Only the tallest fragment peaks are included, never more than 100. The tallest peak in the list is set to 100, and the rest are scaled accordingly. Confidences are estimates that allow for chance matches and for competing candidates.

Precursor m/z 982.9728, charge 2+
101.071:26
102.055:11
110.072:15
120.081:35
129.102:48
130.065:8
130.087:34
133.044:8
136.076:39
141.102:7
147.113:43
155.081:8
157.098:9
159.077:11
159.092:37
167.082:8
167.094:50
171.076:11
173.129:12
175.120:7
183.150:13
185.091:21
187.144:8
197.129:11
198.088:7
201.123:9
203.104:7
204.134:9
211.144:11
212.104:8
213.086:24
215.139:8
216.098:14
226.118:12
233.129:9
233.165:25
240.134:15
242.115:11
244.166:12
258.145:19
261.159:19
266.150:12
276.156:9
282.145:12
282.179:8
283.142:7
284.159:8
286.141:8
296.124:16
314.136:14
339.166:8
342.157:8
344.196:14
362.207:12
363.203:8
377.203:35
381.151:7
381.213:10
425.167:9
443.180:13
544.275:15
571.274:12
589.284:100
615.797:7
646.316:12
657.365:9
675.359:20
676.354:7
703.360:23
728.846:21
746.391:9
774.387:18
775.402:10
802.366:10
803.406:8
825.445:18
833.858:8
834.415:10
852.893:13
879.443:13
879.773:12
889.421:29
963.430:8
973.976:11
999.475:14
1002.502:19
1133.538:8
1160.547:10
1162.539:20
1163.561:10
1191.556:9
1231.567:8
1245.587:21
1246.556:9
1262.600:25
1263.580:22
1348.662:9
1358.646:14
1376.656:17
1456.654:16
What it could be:
* LFTFH(+57.02)ADIC(+57.02)TLPDTEK (prob. 90%)
Mods: carbamidomethylation on H5 and carbamidomethylation on C9; Elemental formula: C88H133N21O28S; Calculated monoisotopic mass: 1963.9350 Da; Mass error: -2.0 ppm; Share of listed intensity explained: 60%; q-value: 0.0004; Source protein: Albumin (ALB, P02769); Residues: 529-544; Precursor neutral mass: 1963.931 Da; Order taken from the database: L1-F2, P12-D13
Assignments: {"102.055": "Imm-E", "110.072": "Imm-H", "120.081": "Imm-F", "129.102": "y1-H2O", "130.087": "y1-NH3", "133.044": "Imm-C(cam)", "147.113": "y1", "183.150": "internal LP-CO", "185.091": "internal PD-CO", "187.144": "internal TL-CO", "197.129": "internal TL-H2O", "211.144": "internal LP", "213.086": "internal PD", "215.139": "internal TL", "233.165": "a2", "258.145": "y2-H2O", "261.159": "b2", "276.156": "y2", "296.124": "internal PDT-H2O", "314.136": "internal PDT", "342.157": "internal FH(+57.02)", "344.196": "b3-H2O", "362.207": "b3", "377.203": "y3", "381.151": "internal H(+57.02)AD", "443.180": "internal PDTE", "571.274": "y5-H2O", "589.284": "y5", "675.359": "a5", "703.360": "b5", "728.846": "y12(2+)", "774.387": "b6", "802.366": "y13(2+)", "803.406": "y7", "852.893": "y14(2+)", "889.421": "b7", "963.430": "y8", "973.976": "parent-H2O(2+)", "1002.502": "b8", "1162.539": "b9", "1191.556": "y10", "1245.587": "b10-H2O", "1262.600": "y11", "1263.580": "b10", "1348.662": "a11", "1358.646": "b11-H2O", "1376.656": "b11", "1456.654": "y12"}

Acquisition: The sample was digested using trypsin. Which instrument and fragmentation? Q Exactive HF and HCD.